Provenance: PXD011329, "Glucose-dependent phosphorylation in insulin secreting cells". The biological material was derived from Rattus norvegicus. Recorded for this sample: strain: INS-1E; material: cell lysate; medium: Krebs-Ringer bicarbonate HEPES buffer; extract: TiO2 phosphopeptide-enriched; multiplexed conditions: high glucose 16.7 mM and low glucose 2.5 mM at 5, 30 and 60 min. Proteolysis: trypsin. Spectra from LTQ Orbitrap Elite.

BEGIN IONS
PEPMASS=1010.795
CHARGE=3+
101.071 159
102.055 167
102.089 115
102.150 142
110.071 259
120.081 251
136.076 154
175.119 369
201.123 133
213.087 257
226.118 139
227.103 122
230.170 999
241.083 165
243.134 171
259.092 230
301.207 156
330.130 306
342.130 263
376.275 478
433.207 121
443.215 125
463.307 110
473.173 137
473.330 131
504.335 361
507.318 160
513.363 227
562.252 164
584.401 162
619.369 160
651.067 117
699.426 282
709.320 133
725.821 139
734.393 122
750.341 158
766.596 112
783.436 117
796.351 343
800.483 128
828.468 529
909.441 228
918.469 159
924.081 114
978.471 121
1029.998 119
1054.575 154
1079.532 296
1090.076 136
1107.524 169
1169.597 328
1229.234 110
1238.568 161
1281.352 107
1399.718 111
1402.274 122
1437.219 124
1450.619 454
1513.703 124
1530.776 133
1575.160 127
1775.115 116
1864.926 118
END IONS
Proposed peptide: (+229.16)-ALVADEPEDLDT(+79.97)EDEGLISFEEER
Chance of being right: 99%
Mods: a TMT 6/10/11-plex tag on the N-terminus and phosphorylation on T12 | Calculated mass: 3029.3481 Da | Bonds covered: 14 of 23 | Protein match: ATP-binding cassette sub-family A member 2 (Abca2, Q9ESR9) | Order not fixed by the main ion series: L2-V3, P7-E8, L10-E15, G16-L17
Matched peaks: 175.119 y1 | 433.207 y3 | 562.252 y4 | 709.320 y5 | 796.351 y6 | 909.441 y7 | 1079.532 y9 | 301.207 b1 | 513.363 b3 | 584.401 b4 | 699.426 b5 | 828.468 b6 | 1054.575 b8 | 1169.597 b9 | 342.130 int. DEP | 102.055 imm E | 120.081 imm F | 230.170 intact tag